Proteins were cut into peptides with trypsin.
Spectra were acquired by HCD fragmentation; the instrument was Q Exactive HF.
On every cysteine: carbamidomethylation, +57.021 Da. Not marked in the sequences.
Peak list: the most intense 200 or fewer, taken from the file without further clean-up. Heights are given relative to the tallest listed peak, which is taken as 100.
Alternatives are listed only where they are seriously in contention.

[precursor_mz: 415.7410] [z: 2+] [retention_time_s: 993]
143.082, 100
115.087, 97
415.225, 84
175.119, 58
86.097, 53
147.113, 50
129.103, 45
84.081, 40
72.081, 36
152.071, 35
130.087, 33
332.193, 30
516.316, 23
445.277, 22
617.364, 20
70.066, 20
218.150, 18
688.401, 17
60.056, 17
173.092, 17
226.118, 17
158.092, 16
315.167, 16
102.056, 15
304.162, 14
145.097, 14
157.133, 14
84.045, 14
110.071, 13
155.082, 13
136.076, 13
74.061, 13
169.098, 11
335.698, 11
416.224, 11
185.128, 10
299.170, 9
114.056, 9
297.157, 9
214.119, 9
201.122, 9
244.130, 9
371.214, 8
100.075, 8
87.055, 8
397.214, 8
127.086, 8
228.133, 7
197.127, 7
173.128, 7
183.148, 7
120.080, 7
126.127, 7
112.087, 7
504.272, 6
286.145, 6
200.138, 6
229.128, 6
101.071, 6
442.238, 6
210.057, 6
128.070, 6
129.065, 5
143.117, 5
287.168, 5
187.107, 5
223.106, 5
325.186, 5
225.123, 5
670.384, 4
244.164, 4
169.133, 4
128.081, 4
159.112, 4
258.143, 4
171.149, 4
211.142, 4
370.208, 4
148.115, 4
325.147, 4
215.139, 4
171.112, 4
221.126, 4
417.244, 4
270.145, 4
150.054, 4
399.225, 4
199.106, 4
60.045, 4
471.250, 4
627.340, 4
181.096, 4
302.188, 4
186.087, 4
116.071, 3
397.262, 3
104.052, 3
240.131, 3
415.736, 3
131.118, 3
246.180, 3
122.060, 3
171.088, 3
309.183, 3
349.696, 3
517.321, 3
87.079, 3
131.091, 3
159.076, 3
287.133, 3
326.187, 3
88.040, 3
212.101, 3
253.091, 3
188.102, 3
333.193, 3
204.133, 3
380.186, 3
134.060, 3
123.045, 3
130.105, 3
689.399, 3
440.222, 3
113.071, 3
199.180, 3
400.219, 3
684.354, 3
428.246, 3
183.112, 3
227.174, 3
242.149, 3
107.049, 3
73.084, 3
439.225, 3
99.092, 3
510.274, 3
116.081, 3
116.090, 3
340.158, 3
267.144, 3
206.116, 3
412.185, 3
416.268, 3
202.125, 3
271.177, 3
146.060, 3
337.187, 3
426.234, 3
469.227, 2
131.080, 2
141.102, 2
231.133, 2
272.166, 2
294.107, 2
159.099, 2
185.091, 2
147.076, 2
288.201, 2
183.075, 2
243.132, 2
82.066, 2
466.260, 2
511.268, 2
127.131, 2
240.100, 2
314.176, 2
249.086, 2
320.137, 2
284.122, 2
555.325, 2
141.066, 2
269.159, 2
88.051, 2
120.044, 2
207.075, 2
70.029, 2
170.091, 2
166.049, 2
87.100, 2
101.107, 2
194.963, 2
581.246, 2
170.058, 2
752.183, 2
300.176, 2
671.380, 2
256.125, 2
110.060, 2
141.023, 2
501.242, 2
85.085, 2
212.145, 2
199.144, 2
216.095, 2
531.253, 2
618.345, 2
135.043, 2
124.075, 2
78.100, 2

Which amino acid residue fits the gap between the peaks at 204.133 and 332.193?
That is a gap of 128.060, so it matches glutamine (Q) (residue mass 128.059).

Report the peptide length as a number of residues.
A total of 8 residues.

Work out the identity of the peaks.
y_1 147.11, y_2 204.13, y_3 332.19, y_5 516.32, y_6^2 287.17, b_2 258.14, b_3 315.17, b_4 428.25, b_6 627.34, b_6^2 314.18, y_1-H2O 129.10, y_1-NH3 130.09, y_2-NH3 187.11, b_2-H2O 240.13, b_3-H2O 297.16, b_4-NH3^2 206.12, a_1 101.11, E-H2O immonium 84.05, K-NH3 immonium 84.08, L/I immonium 86.10, Q immonium 101.07, E immonium 102.06, K-NH3 immonium isotope 85.09, L/I immonium isotope 87.10, y_1-H2O isotope 130.11, y_1-NH3 isotope 131.09, y_1 isotope 148.12, y_3 isotope 333.19, y_5 isotope 517.32

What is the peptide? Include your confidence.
{"KEGIAQGK": "90%"}

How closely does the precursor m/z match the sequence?
The computed m/z is 415.7402; the error is therefore +2.0 ppm.

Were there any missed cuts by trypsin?
Missed cleavages: 1; C-terminal to K1.